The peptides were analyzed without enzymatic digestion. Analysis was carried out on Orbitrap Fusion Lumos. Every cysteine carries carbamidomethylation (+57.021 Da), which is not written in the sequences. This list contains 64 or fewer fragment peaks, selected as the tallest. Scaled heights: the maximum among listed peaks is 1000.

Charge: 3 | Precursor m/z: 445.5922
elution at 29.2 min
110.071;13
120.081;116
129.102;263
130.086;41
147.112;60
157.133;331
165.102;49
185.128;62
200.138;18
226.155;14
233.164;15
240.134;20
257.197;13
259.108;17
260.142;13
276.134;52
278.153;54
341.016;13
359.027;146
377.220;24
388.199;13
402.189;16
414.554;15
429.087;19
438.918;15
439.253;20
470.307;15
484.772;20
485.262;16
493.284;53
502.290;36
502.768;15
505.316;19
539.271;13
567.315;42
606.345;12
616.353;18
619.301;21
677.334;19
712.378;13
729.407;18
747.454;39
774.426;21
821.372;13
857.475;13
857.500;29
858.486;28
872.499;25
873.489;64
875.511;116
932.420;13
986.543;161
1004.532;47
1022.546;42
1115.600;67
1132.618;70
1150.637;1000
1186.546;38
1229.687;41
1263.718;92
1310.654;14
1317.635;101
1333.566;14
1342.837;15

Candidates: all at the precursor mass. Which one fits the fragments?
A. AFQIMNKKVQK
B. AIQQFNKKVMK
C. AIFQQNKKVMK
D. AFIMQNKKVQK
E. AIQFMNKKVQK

C (AIFQQNKKVMK).

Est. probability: 99%
What each peak is: 120.08 is imm(F); 129.10 is y1-H2O; 130.09 is y1-NH3; 147.11 is y1; 157.13 is a2; 185.13 is b2; 257.20 is int. KK; 260.14 is y2-H2O; 276.13 is int. FQ; 278.15 is y2; 377.22 is y3; 470.31 is int. NKKV; 502.29 is y8++; 505.32 is y4; 567.32 is y9-NH3++; 747.45 is y6; 858.49 is y7-NH3; 875.51 is y7; 986.54 is y8-NH3; 1150.64 is y9; 1263.72 is y10